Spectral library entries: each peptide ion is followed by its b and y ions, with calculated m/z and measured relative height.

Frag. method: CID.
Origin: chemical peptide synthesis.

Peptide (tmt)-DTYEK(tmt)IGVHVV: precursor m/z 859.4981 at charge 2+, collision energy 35
345.197	30	b1
354.214	20	y3
510.303	10	y5
548.308	20	b5++
604.850	40	b6++
609.308	20	b3
623.388	20	y6
633.361	110	b7++
682.895	230	b8++
687.403	30	y10++
738.351	60	b4
751.424	999	b9++
800.959	330	b10++
980.645	40	y7
1095.609	40	b5
1109.688	10	y8
1208.693	60	b6
1265.714	20	b7
1272.751	20	y9
1364.783	100	b8
1373.799	30	y10

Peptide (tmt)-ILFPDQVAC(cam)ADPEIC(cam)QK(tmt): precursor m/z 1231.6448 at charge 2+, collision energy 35
343.254	10	b1
376.276	20	y1
456.338	130	b2
504.334	20	y2
603.407	240	b3
664.365	80	y3
777.449	70	y4
815.486	230	b5
930.445	30	y14++
943.545	70	b6
1003.544	999	y6
1003.979	310	y15++
1042.613	100	b7
1060.521	10	y16++
1113.651	70	b8
1118.571	90	y7
1189.608	60	y8
1273.681	40	b9
1344.718	50	b10
1349.639	70	y9
1420.676	130	y10
1459.745	679	b11
1519.745	40	y11
1647.803	140	y12
1685.841	30	b13
1762.830	10	y13
1798.925	30	b14
1859.883	260	y14

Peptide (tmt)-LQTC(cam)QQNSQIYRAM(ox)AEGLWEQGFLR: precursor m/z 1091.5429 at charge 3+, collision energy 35
620.352	999	y5
875.449	500	b12++
984.485	500	b14++
1105.579	999	y9
1327.139	999	b20++
1465.687	500	y24++

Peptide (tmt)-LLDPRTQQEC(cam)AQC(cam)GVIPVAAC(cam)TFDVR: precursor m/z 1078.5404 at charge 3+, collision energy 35
343.254	32	b1
456.338	32	b2
571.365	967	b3
939.435	32	y8
943.956	32	b14++
993.490	161	b15++
1050.032	226	b16++
1135.556	258	y10
1248.641	64	y11
1332.128	999	y23++
1480.717	258	b24++
1530.251	64	b25++

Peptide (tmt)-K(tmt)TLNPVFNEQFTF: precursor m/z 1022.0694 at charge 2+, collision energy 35
542.261	100	y4
556.366	220	b6++
587.428	120	b1
629.900	130	b7++
686.921	170	b8++
688.476	60	b2
751.443	360	b9++
785.346	20	y6
801.560	270	b3
815.472	869	b10++
889.006	999	b11++
915.603	729	b4
932.415	40	y7
939.530	370	b12++
1111.724	410	b6
1128.536	130	y9
1242.579	20	y10
1258.792	300	b7
1372.835	100	b8
1501.878	130	b9
1629.937	40	b10

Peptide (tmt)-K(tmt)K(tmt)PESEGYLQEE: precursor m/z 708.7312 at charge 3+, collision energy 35
277.103	14	y2
405.162	28	y3
472.847	56	b2++
518.246	14	y4
585.894	155	b4++
587.428	28	b1
629.410	28	b5++
693.932	197	b6++
722.442	99	b7++
803.974	675	b8++
860.516	999	b9++
924.545	943	b10++
989.067	113	b11++